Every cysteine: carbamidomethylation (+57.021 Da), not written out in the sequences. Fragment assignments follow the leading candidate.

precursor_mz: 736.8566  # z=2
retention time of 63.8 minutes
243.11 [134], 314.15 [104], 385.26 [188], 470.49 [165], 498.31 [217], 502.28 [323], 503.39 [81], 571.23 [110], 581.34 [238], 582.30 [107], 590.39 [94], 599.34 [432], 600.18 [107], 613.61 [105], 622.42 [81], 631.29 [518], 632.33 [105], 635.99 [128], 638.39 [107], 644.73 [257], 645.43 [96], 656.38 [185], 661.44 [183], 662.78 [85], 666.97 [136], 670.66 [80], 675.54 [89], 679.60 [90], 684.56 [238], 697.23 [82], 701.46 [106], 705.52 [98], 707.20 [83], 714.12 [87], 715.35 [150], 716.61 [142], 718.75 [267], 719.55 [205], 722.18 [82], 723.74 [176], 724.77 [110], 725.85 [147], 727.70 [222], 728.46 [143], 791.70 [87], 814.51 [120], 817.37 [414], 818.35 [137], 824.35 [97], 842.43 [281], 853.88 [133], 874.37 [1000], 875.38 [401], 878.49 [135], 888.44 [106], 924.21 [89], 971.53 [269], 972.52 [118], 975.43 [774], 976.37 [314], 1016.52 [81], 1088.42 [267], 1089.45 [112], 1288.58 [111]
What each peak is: 243.11 [y2], 385.26 [b4], 498.31 [b5], 502.28 [y4], 503.39 [y4 M+1], 581.34 [b6-H2O], 582.30 [b6-H2O M+1], 599.34 [b6], 600.18 [b6 M+1], 631.29 [y5], 632.33 [y5 M+1], 638.39 [b7-H2O], 656.38 [b7], 701.46 [y12++], 814.51 [a8], 817.37 [y6], 818.35 [y6 M+1], 842.43 [b8], 874.37 [y7], 875.38 [y7 M+1], 971.53 [b9], 972.52 [b9 M+1], 975.43 [y8], 976.37 [y8 M+1], 1088.42 [y9], 1089.45 [y9 M+1], 1288.58 [y11]
Sequences that fit:
1. ALAELTGWEMQHS - almost certain, 99%
Modified residues: none | Calculated monoisotopic mass: 1471.6766 Da | Mass error: +15.0 ppm | Intensity explained: 60% | Measured neutral mass: 1471.699 Da | Order not fixed by the main ion series: A3-E4, M10-Q11, H12-S13

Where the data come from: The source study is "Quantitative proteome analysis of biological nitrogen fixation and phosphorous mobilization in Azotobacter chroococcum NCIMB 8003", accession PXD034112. The proteins underwent trypsin digestion. The instrument was Orbitrap Fusion, and the fragmentation method was CID. Fragment tolerance: 0.5 m/z.